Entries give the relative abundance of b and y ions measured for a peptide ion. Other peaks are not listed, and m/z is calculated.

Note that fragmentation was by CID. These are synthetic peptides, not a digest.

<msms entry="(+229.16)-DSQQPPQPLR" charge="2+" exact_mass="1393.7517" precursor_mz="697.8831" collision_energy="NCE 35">
<masses>345.197 385.256 432.229 513.314 560.288 610.367 688.346 707.420 785.399 835.478 882.452 963.537 1010.510 1050.569 1220.647</masses>
<heights>34.4 15.1 9.2 0.8 29.4 9.2 100.0 84.0 7.6 17.7 0.8 10.9 43.7 63.9 16.0</heights>
<label>"b1" "y3" "b2" "y4" "b3" "y5" "b4" "y6" "b5" "y7" "b6" "y8" "b7" "y9" "b9"</label>
</msms>

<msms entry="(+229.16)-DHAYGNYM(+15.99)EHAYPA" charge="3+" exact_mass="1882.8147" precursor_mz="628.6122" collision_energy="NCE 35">
<masses>187.108 350.171 358.682 444.214 482.256 525.746 553.293 558.267 599.263 732.314 767.833 849.364</masses>
<heights>4.0 1.0 1.0 2.0 2.0 1.0 2.0 1.0 3.0 3.0 12.0 100.0</heights>
<label>"y2" "y3" "b4^2" "b6^2" "b2" "b7^2" "b3" "y5" "b8^2" "b10^2" "b11^2" "b12^2"</label>
</msms>

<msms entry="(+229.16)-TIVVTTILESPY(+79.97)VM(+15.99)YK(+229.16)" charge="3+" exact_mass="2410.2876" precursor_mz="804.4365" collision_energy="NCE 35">
<masses>270.173 331.218 343.691 376.276 393.225 444.302 539.339 543.370 563.266 606.782 642.439 671.304 686.374 727.846 743.486 784.388 785.443 834.911 844.534 885.435 957.618 984.504 1028.473 1041.046 1070.702 1125.525 1199.745 1212.557 1286.777 1341.600 1454.684</masses>
<heights>2.0 5.0 18.0 56.0 2.0 3.0 12.0 13.0 100.0 98.0 17.0 18.0 23.0 14.0 11.0 39.0 55.0 4.0 10.0 9.0 19.0 8.0 9.0 4.0 26.0 55.0 46.0 24.0 39.0 5.0 5.0</heights>
<label>"y2^2" "b1" "y3^2" "y1" "y4^2" "b2" "y2" "b3" "y6^2" "y7^2" "b4" "y8^2" "y3" "y9^2" "b5" "y10^2" "y4" "y11^2" "b6" "y12^2" "b7" "y14^2" "y5" "y15^2" "b8" "y6" "b9" "y7" "b10" "y8" "y9"</label>
</msms>

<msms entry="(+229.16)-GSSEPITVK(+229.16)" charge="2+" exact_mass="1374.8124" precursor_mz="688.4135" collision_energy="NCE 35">
<masses>287.192 374.224 376.276 461.256 475.344 545.321 576.392 590.298 786.529 800.435 901.483 915.571 1000.551 1002.603 1089.635</masses>
<heights>5.0 8.0 53.0 15.0 19.0 1.0 32.0 93.0 100.0 22.0 16.0 7.0 22.0 13.0 5.0</heights>
<label>"b1" "b2" "y1" "b3" "y2" "y8^2" "y3" "b4" "y5" "b6" "b7" "y6" "b8" "y7" "y8"</label>
</msms>

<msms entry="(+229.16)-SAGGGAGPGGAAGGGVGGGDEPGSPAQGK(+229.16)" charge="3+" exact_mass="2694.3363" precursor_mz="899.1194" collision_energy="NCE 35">
<masses>317.202 365.226 376.276 388.239 408.742 433.297 445.261 485.780 502.282 550.301 559.304 561.356 607.814 630.341 632.393 636.325 664.836 687.362 693.347 729.446 742.881 771.391 784.415 799.902 816.478 828.413 841.437 863.932 873.499 927.961 956.472 969.495 970.552 1004.998 1033.509 1040.532 1069.027 1097.554 1099.594 1126.049 1154.575 1190.078 1211.597 1214.621 1271.643 1310.665 1328.664 1367.687 1385.686 1424.708 1481.729 1596.756 1598.797 1655.819 1725.799 1726.856 1879.873 1966.905</masses>
<heights>2.0 18.0 5.0 5.0 4.0 26.0 3.0 96.0 4.0 11.0 5.0 19.0 4.0 32.0 9.0 22.0 14.0 23.0 23.0 89.0 7.0 12.0 2.0 14.0 15.0 23.0 8.0 49.0 5.0 6.0 1.0 30.0 100.0 12.0 21.0 39.0 4.0 17.0 8.0 3.0 16.0 2.0 8.0 4.0 5.0 42.0 6.0 14.0 18.0 5.0 3.0 7.0 2.0 1.0 48.0 35.0 2.0 5.0</heights>
<label>"b1" "y5^2" "y1" "b2" "y6^2" "y2" "b3" "y8^2" "b4" "y9^2" "b5" "y3" "y10^2" "b6" "y4" "y11^2" "y12^2" "b7" "y13^2" "y5" "y14^2" "y15^2" "b8" "y16^2" "y6" "y17^2" "b9" "y18^2" "y7" "y20^2" "y21^2" "b11" "y8" "y22^2" "y23^2" "b12" "y24^2" "b13" "y9" "y26^2" "b14" "y28^2" "b15" "y10" "y11" "b16" "y12" "b17" "y13" "b18" "b19" "b20" "y16" "y17" "b21" "y18" "b23" "b24"</label>
</msms>

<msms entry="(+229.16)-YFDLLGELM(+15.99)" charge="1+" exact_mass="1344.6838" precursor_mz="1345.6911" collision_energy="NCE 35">
<masses>393.234 540.302 655.329 768.413 881.497 938.518 953.465 1067.561 1180.645</masses>
<heights>2.0 5.0 62.0 32.0 54.0 21.0 1.0 100.0 100.0</heights>
<label>"b1" "b2" "b3" "b4" "b5" "b6" "y8" "b7" "b8"</label>
</msms>

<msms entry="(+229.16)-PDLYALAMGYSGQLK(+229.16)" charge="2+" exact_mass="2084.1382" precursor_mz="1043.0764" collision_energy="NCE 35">
<masses>376.276 442.250 489.360 555.334 556.802 617.418 674.440 718.397 761.472 765.913 789.434 902.518 924.535 973.556 981.557 1104.596 1112.597 1161.618 1183.634 1296.718 1324.681 1367.755 1411.713 1468.734 1530.819 1596.793 1643.903 1709.877 1758.930</masses>
<heights>30.0 84.0 21.0 35.0 5.0 7.0 23.0 54.0 48.0 1.0 79.0 94.0 24.0 96.0 100.0 52.0 80.0 31.0 90.0 56.0 22.0 59.0 14.0 4.0 36.0 16.0 58.0 21.0 2.0</heights>
<label>"y1" "b2" "y2" "b3" "y8^2" "y3" "y4" "b4" "y5" "y12^2" "b5" "b6" "y6" "b7" "y7" "b8" "y8" "b9" "y9" "y10" "b10" "y11" "b11" "b12" "y12" "b13" "y13" "b14" "y14"</label>
</msms>

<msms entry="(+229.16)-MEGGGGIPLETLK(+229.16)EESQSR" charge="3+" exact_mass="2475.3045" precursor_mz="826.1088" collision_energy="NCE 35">
<masses>490.253 546.796 547.275 604.296 653.862 661.318 718.339 774.925 928.476 936.021 937.015 1000.542 1041.560 1044.058 1058.558 1092.585 1108.088 1151.604 1170.603 1205.669 1271.650 1306.716 1384.734 1435.759 1548.843 1645.896</masses>
<heights>9.1 4.5 18.2 13.6 4.5 9.1 13.6 9.1 13.6 63.6 68.2 86.4 27.3 22.7 68.2 45.5 36.4 100.0 54.5 18.2 9.1 27.3 13.6 13.6 4.5 50.0</heights>
<label>"b2" "y7^2" "b3" "b4" "y9^2" "b5" "b6" "y11^2" "b8" "b14^2" "y15^2" "b15^2" "b9" "b16^2" "y18^2" "y7" "b17^2" "b18^2" "b10" "y8" "b11" "y9" "b12" "y10" "y11" "y12"</label>
</msms>

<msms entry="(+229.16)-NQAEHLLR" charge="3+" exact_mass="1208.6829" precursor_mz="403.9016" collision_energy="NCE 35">
<masses>175.119 201.147 269.677 288.203 334.198 344.213 369.716 461.751 472.272 518.293 538.346 543.309 667.389 672.351 738.426 809.410</masses>
<heights>43.0 3.0 96.0 41.0 5.0 12.0 7.0 24.0 65.0 11.0 100.0 52.0 25.0 76.0 4.0 1.0</heights>
<label>"y1" "y3^2" "y4^2" "y2" "y5^2" "b1" "y6^2" "b6^2" "b2" "b7^2" "y4" "b3" "y5" "b4" "y6" "b5"</label>
</msms>